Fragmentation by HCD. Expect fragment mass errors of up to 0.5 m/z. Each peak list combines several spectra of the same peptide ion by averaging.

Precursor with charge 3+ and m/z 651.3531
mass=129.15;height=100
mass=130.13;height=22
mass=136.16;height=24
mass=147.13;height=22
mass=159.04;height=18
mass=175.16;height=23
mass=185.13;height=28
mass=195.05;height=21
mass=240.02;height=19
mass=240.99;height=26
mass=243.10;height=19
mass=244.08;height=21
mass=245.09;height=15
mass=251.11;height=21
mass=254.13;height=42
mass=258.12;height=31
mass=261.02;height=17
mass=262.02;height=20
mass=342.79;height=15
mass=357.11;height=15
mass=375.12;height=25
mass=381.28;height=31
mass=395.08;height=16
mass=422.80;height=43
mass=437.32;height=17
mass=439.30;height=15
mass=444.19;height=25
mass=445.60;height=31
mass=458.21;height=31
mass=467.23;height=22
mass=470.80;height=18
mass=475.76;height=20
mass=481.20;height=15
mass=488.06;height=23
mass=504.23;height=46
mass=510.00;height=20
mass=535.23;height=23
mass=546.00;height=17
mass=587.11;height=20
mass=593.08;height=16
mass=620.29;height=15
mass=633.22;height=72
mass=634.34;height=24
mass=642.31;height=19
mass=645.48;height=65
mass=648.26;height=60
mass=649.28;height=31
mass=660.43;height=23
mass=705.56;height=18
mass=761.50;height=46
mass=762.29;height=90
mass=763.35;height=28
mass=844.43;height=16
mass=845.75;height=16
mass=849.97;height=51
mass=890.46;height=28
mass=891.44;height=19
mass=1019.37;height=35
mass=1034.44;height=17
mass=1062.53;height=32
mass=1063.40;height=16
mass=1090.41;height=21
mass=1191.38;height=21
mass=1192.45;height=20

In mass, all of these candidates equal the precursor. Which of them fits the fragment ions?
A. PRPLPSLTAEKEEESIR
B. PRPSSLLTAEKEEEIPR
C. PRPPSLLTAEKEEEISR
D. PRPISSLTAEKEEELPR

C, peptide PRPPSLLTAEKEEEISR. For the b and y ions, the match counts are 20 for A, 5 for B, 23 for C and 5 for D.

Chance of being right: 99%
Matched peaks: 175.16 (y1) | 244.08 (y2-H2O) | 254.13 (b2) | 262.02 (y2) | 357.11 (y3-H2O) | 375.12 (y3) | 381.28 (b7 2+) | 422.80 (b8-H2O 2+) | 445.60 (y7 2+) | 458.21 (b9-H2O 2+) | 467.23 (b9 2+) | 504.23 (y4) | 535.23 (b5) | 546.00 (y9 2+) | 620.29 (a6) | 633.22 (y5) | 634.34 (y5 isotope) | 645.48 (prec-H2O 3+) | 648.26 (b6) | 649.28 (b6 isotope) | 660.43 (b12 2+) | 761.50 (b7) | 762.29 (y6) | 763.35 (y6 isotope) | 844.43 (b8-H2O) | 845.75 (b15 2+) | 849.97 (y15 2+) | 890.46 (y7) | 891.44 (y7 isotope) | 1019.37 (y8) | 1062.53 (b10) | 1063.40 (b10 isotope) | 1090.41 (y9) | 1191.38 (y10) | 1192.45 (y10 isotope)